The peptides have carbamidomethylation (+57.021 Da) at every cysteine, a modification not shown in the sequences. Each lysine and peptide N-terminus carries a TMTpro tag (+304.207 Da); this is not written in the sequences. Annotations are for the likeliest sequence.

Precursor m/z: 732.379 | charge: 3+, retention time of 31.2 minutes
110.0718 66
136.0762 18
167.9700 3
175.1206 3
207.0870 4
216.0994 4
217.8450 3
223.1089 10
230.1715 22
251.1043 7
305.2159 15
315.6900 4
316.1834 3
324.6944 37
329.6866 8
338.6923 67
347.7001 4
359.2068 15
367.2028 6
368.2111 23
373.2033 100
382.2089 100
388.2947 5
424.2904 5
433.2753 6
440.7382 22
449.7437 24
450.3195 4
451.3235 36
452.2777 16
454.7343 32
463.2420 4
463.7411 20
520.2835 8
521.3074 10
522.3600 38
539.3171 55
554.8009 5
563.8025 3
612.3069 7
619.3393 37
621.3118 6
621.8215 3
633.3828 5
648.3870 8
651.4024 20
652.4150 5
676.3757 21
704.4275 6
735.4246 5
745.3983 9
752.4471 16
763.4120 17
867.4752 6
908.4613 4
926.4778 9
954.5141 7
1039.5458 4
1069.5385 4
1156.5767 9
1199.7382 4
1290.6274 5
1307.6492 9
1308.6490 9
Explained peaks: y1 +K at 451.3235 | y2 +A at 522.3600 | y3 +E at 651.4024 | y4 +T at 752.4471 | y5 +D at 867.4752 | y6 +S at 954.5141 | y7 +D at 1069.5385 | y8 +S at 1156.5767 | b1 +F at 452.2777 | b2 +S at 539.3171 | b3 +H at 676.3757 | b3 2+ at 338.6923 | b4 +S at 763.4120 | b4 2+ at 382.2089 | b5 +Y at 926.4778 | b5 2+ at 463.7411 | b6 +L at 1039.5458 | b6 2+ at 520.2835 | b7 2+ +S at 563.8025 | b8 2+ +D at 621.3118 | y3-H2O at 633.3828 | y4-NH3 at 735.4246 | y4-NH3 2+ at 368.2111 | b2-H2O at 521.3074 | b3-H2O 2+ at 329.6866 | b4-H2O at 745.3983 | b4-H2O 2+ at 373.2033 | b5-H2O at 908.4613 | b5-H2O 2+ at 454.7343 | b7-H2O 2+ at 554.8009 | b8-H2O 2+ at 612.3069 | a1 at 424.2904 | a3 at 648.3870 | int(SY-CO) at 223.1089 | int(SY) at 251.1043 | immonium H at 110.0718 | immonium Y at 136.0762 | intact tag at 305.2159
Proposed peptide: FSHSYLSDSDTEAK (0.99)
Bonds covered: 13 of 13
Measured neutral mass: 2194.115 Da
Stretches of unproven order: none

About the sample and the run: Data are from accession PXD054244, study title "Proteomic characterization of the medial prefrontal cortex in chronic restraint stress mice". The material is from Mus musculus. Experimental condition: material: medial prefrontal cortex. Digestion enzyme: trypsin. Analysis was carried out on Orbitrap Fusion Lumos.